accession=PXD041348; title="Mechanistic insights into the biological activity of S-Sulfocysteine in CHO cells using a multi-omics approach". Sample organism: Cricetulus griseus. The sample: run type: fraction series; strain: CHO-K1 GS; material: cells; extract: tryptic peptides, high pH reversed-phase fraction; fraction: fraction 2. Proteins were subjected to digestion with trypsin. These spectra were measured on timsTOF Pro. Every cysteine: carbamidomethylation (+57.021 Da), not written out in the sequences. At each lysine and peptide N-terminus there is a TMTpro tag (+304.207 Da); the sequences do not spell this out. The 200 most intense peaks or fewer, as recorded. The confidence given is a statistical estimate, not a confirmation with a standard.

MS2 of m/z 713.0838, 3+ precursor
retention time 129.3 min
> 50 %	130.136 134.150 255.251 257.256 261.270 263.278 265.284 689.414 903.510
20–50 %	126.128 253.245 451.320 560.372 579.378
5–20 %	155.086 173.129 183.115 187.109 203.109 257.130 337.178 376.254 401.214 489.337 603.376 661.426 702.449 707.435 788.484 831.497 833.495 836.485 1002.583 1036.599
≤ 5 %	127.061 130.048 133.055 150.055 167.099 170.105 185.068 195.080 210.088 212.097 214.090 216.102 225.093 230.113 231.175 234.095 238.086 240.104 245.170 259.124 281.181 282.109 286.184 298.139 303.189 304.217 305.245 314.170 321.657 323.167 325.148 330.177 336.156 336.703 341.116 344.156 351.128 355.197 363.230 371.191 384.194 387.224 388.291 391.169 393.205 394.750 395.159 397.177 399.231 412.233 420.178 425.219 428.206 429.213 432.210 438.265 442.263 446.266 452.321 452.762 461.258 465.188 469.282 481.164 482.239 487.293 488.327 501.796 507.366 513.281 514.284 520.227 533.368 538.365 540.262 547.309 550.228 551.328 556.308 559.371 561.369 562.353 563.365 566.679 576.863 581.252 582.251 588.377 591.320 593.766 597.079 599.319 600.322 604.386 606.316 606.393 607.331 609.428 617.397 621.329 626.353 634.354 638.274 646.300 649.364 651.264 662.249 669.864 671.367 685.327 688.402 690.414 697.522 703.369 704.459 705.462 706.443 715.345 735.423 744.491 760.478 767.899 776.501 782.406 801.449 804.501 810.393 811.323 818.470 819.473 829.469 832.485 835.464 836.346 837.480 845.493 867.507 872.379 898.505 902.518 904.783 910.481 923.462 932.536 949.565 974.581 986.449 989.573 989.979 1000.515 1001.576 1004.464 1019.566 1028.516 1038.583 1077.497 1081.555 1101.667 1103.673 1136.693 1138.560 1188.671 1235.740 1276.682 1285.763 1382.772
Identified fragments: 451.32: y1 +K, 579.38: y2 +Q, 707.44: y3 +Q, 836.49: y4 +E, 949.57: y5 +L, 1036.60: y6 +S, 376.25: b1 +A, 489.34: b2 +L, 560.37: b3 +A, 689.41: b4 +E, 788.48: b5 +V, 903.51: b6 +D, 1002.58: b7 +V, 1188.67: b9 +VS, 561.37: y2-H2O, 562.35: y2-NH3, 818.47: y4-H2O, 932.54: y5-NH3, 1019.57: y6-NH3, 974.58: a7, 314.17: LAE internal, 371.19: LEQ internal, 126.13: tag reporter, 130.14: tag reporter, 134.15: tag reporter, 452.32: y1 iso1, 690.41: b4 iso1, 819.47: y4-H2O iso1
Proposed peptides:
1. ALAEVDVVSLEQQK: 0.99
Modified residues: only the fixed ones | Calculated mass: 2136.2287 Da | Mass error: +0.4 ppm | Explained intensity: 42% | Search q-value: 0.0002 | Neutral mass: 2136.230 Da | Order not fixed by the main ion series: none